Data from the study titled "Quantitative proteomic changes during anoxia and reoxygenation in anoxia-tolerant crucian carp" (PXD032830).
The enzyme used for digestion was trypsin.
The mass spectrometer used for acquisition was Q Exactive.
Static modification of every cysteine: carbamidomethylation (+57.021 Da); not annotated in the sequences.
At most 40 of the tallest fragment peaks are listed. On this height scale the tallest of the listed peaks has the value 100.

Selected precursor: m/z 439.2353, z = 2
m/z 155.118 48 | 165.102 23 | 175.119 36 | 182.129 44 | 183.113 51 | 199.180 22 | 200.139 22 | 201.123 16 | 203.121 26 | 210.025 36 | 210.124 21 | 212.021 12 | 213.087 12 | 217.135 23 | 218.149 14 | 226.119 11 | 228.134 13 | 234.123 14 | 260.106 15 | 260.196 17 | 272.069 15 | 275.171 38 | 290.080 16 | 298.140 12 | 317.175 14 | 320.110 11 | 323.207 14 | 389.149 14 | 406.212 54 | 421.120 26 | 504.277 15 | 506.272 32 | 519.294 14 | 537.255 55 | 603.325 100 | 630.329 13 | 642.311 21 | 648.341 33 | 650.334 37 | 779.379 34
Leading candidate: QVIMMGAK
Confidence in the match: 99%
Molecular formula: C37H68N10O10S2
Monoisotopic mass: 876.4561 Da
Precursor error: -0.1 ppm
Intensity explained: 32%
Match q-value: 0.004
Precursor neutral mass: 876.456 Da
Specificity: one end was not made by the enzyme
Assigned peaks: y2 at 218.15 | y3 at 275.17 | y4 at 406.21 | y5 at 537.26 | y6 at 650.33 | b2 at 228.13 | y2-NH3 at 201.12 | b2-H2O at 210.12 | b3-H2O at 323.21 | b6-H2O at 642.31 | a2 at 200.14 | int. MGA at 260.11 | int. MMG at 320.11